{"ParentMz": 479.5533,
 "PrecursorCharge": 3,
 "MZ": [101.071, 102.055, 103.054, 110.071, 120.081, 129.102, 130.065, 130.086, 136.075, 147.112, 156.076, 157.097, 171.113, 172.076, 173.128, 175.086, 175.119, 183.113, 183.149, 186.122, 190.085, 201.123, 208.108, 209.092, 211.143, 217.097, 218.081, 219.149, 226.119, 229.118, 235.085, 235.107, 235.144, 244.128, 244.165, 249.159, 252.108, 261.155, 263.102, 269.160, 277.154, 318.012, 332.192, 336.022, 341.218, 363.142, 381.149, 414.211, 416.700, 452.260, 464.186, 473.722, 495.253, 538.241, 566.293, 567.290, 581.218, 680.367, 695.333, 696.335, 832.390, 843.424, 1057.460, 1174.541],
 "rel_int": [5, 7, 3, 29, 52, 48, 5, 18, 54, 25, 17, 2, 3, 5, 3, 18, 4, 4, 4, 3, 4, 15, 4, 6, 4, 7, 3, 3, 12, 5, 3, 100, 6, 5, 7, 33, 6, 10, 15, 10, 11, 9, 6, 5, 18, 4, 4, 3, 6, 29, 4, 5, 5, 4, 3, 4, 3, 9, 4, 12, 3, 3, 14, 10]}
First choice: DFVENHEAYANK
Chance of being right: 99%
PTMs: none | Elemental formula: C63H89N17O22 | Theoretical neutral mass: 1435.6368 Da | Precursor error: +0.9 ppm | Cleavages seen: 10 of 11 | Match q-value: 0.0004 | Stretches of unproven order: D1-F2
Identified fragments: 147.112 (y1 +K) | 261.155 (y2 +N) | 332.192 (y3 +A) | 495.253 (y4 +Y) | 566.293 (y5 +A) | 695.333 (y6 +E) | 832.390 (y7 +H) | 416.700 (y7 2+) | 473.722 (y8 2+ +N) | 538.241 (y9 2+ +E) | 1174.541 (y10 +V) | 263.102 (b2 +DF) | 129.102 (y1-H2O) | 130.086 (y1-NH3) | 244.128 (y2-NH3) | 1057.460 (y9-H2O) | 363.142 (b6-NH3 2+) | 235.107 (a2) | 201.123 (internal VE-CO) | 229.118 (internal VE) | 252.108 (internal NH) | 381.149 (internal ENH) | 102.055 (E immonium) | 110.071 (H immonium) | 120.081 (F immonium) | 136.075 (Y immonium)

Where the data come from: Organism(s): Saccharomycopsis capsularis. Cells scraped from sporulation plates; PreOmics iST lysis, reduction, alkylation, LysC/trypsin digestion, with or without iST fractionation; C18 nanoLC (60 or 180 min) on Q Exactive, data-dependent top-12 HCD. Sample conditions: strain: CBS 5064; material: cells; treatment: sporulation conditions; medium: YM agar; time: 24 days at 25 °C. Peptides were produced with trypsin as the protease. Acquisition was done on Q Exactive. Processing: isotope clusters collapsed and converted to charge 1; other peaks left as measured.